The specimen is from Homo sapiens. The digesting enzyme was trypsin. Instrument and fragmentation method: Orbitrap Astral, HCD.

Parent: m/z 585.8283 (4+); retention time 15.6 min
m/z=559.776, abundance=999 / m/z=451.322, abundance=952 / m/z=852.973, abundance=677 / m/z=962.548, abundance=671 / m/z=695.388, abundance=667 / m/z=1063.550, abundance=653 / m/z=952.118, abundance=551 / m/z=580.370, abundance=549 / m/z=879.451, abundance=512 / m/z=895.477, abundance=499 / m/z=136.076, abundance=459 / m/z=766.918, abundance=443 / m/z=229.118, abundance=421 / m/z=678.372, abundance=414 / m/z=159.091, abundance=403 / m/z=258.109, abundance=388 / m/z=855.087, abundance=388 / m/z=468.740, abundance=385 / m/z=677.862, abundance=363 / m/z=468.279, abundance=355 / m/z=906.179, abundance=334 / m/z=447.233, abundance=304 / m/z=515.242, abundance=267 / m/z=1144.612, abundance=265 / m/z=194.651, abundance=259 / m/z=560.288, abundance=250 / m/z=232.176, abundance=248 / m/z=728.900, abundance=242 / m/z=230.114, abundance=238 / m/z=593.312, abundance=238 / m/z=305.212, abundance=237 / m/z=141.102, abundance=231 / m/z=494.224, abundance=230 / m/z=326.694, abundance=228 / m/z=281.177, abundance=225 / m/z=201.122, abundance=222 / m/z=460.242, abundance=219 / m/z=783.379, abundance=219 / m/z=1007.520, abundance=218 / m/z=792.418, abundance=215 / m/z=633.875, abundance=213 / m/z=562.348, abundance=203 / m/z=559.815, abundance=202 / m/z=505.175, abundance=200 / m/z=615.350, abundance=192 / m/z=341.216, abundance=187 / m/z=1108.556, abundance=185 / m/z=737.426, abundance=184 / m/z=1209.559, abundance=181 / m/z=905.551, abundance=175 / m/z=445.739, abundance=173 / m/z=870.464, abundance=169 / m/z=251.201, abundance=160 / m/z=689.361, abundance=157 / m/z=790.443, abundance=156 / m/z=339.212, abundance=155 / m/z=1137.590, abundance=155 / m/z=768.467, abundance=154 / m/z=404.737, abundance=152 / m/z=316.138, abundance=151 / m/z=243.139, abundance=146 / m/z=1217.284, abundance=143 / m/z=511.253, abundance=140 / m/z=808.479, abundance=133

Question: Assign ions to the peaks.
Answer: 451.322 = y1 +K[TMTpro]; 580.370 = y2 +E; 695.388 = y3 +D; 808.479 = y4 +I; 404.737 = y4^2+; 468.279 = b1 +[TMTpro]-Y; 615.350 = b2 +F; 879.451 = b4 +YT; 1007.520 = b6 +GA; 562.348 = y2-18; 678.372 = y3-17; 230.114 = internal TGA; 258.109 = internal GAE; 136.076 = imm(Y)

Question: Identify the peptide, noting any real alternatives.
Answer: [TMTpro]-YFYTGAEILGLIDEK[TMTpro], probability 99%

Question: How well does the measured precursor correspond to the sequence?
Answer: Theoretical m/z = 585.8300, thus error = -2.9 ppm.

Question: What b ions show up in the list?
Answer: b1, b2, b4 and b6.

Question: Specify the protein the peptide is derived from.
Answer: Spectrin beta chain, erythrocytic (SPTB, P11277), residues 1802 to 1816.

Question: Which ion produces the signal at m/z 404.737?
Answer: The ion y4^2+ accounts for m/z 404.737: the last 4 residues (IDEK), charge 2+.